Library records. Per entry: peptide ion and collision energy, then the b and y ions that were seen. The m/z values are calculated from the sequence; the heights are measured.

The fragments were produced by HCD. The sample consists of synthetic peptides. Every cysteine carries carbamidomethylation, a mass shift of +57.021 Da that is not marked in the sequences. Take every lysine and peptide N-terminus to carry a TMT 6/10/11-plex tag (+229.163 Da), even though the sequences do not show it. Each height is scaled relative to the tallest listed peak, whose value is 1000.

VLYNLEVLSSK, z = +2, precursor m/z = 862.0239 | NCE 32
329.239 -- 1000 (b1)
376.276 -- 270 (y1)
442.323 -- 810 (b2)
463.308 -- 320 (y2)
550.340 -- 640 (y3)
605.386 -- 470 (b3)
663.424 -- 580 (y4)
719.429 -- 430 (b4)
762.492 -- 440 (y5)
832.513 -- 350 (b5)
891.535 -- 470 (y6)
961.556 -- 550 (b6)
1004.619 -- 260 (y7)
1060.624 -- 400 (b7)
1118.662 -- 380 (y8)
1173.708 -- 270 (b8)
1260.740 -- 100 (b9)
1281.725 -- 410 (y9)
1347.772 -- 30 (b10)
1394.809 -- 450 (y10)

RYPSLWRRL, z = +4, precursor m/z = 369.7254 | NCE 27
193.639 -- 311 (b1^2)
275.171 -- 111 (b2^2)
288.203 -- 67 (y2)
309.856 -- 89 (y7^3)
315.695 -- 44 (y4^2)
367.213 -- 467 (b4^2)
372.237 -- 111 (y5^2)
386.271 -- 44 (b1)
396.900 -- 111 (b7^3)
415.753 -- 422 (y6^2)
423.755 -- 156 (b5^2)
448.933 -- 44 (b8^3)
464.280 -- 1000 (y7^2)
516.795 -- 44 (b6^2)
545.811 -- 200 (y8^2)

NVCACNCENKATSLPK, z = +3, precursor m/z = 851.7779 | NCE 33
344.213 -- 306 (b1)
376.276 -- 97 (y1)
443.282 -- 226 (b2)
473.328 -- 1000 (y2)
586.413 -- 113 (y3)
601.897 -- 81 (y7^2)
603.312 -- 129 (b3)
658.919 -- 210 (y8^2)
673.445 -- 145 (y4)
674.349 -- 81 (b4)
723.440 -- 48 (y9^2)
774.492 -- 177 (y5)
803.455 -- 65 (y10^2)
834.380 -- 81 (b5)
845.529 -- 161 (y6)
854.902 -- 306 (b10^2)
860.477 -- 65 (y11^2)
890.421 -- 210 (b11^2)
940.492 -- 113 (y12^2)
948.423 -- 48 (b6)
976.011 -- 113 (y13^2)
984.461 -- 194 (b13^2)
1041.003 -- 242 (b14^2)
1056.026 -- 194 (y14^2)
1105.560 -- 97 (y15^2)
1108.453 -- 16 (b7)
1237.496 -- 65 (b8)
1351.539 -- 16 (b9)

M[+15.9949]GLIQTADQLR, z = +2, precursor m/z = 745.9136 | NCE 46
175.119 -- 1000 (y1)
288.203 -- 160 (y2)
377.206 -- 40 (b1)
416.262 -- 980 (y3)
434.227 -- 80 (b2)
531.289 -- 80 (y4)
547.311 -- 140 (b3)
602.326 -- 220 (y5)
660.395 -- 70 (b4)
703.373 -- 70 (y6)
788.454 -- 20 (b5)
831.432 -- 50 (y7)
944.516 -- 60 (y8)
1057.600 -- 30 (y9)
1114.621 -- 170 (y10)

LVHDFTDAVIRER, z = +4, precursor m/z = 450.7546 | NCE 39
175.119 -- 260 (y1)
287.177 -- 30 (y4^2)
290.194 -- 350 (b3^2)
304.162 -- 70 (y2)
336.711 -- 40 (y5^2)
343.254 -- 840 (b1)
347.708 -- 530 (b4^2)
372.230 -- 850 (y6^2)
421.242 -- 50 (b5^2)
429.743 -- 120 (y7^2)
442.323 -- 1000 (b2)
453.565 -- 60 (y11^3)
460.263 -- 20 (y3)
471.766 -- 20 (b6^2)
480.267 -- 210 (y8^2)
529.279 -- 90 (b7^2)
553.801 -- 290 (y9^2)
564.798 -- 20 (b8^2)
573.347 -- 20 (y4)
579.382 -- 20 (b3)
611.315 -- 200 (y10^2)
679.844 -- 10 (y11^2)
694.409 -- 30 (b4)
743.452 -- 10 (y6)
942.525 -- 30 (b6)

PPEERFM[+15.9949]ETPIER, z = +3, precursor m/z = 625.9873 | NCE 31
175.119 -- 840 (y1)
257.653 -- 40 (y4^2)
304.162 -- 20 (y2)
308.177 -- 20 (y5^2)
419.735 -- 200 (b5^2)
446.216 -- 30 (y7^2)
493.269 -- 20 (b6^2)
514.298 -- 320 (y4)
519.750 -- 30 (y8^2)
553.318 -- 930 (b3)
566.787 -- 30 (b7^2)
597.800 -- 160 (y9^2)
615.346 -- 270 (y5)
631.308 -- 270 (b8^2)
662.322 -- 1000 (y10^2)
681.832 -- 260 (b9^2)
682.361 -- 290 (b4)
730.358 -- 20 (b10^2)
744.389 -- 220 (y6)
775.369 -- 160 (y12^2)
786.900 -- 270 (b11^2)
851.421 -- 630 (b12^2)
891.424 -- 60 (y7)
1038.492 -- 50 (y8)

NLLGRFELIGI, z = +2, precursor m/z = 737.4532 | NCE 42
132.102 -- 70 (y1)
189.123 -- 170 (y2)
344.213 -- 560 (b1)
392.256 -- 300 (b5^2)
457.297 -- 540 (b2)
530.311 -- 1000 (b7^2)
570.381 -- 470 (b3)
586.853 -- 310 (b8^2)
627.403 -- 160 (b4)
643.395 -- 150 (b9^2)
904.525 -- 190 (y8)
1017.609 -- 250 (y9)
1059.615 -- 180 (b7)
1130.693 -- 130 (y10)

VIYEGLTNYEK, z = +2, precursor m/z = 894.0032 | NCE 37
329.239 -- 1000 (b1)
376.276 -- 460 (y1)
442.323 -- 610 (b2)
505.318 -- 230 (y2)
605.386 -- 290 (b3)
668.382 -- 190 (y3)
734.429 -- 280 (b4)
782.425 -- 180 (y4)
791.450 -- 260 (b5)
883.472 -- 240 (y5)
904.534 -- 160 (b6)
996.556 -- 50 (y6)
1005.582 -- 90 (b7)
1053.578 -- 220 (y7)
1119.625 -- 90 (b8)
1182.620 -- 120 (y8)
1282.688 -- 40 (b9)
1345.684 -- 160 (y9)
1411.731 -- 30 (b10)
1458.768 -- 110 (y10)

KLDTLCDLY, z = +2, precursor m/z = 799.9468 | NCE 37
182.081 -- 40 (y1)
295.165 -- 30 (y2)
458.797 -- 210 (b4^2)
515.339 -- 140 (b5^2)
587.428 -- 60 (b1)
595.354 -- 100 (b6^2)
652.868 -- 1000 (b7^2)
700.512 -- 10 (b2)
709.410 -- 40 (b8^2)
815.539 -- 80 (b3)
916.587 -- 40 (b4)
1029.671 -- 30 (b5)
1304.728 -- 50 (b7)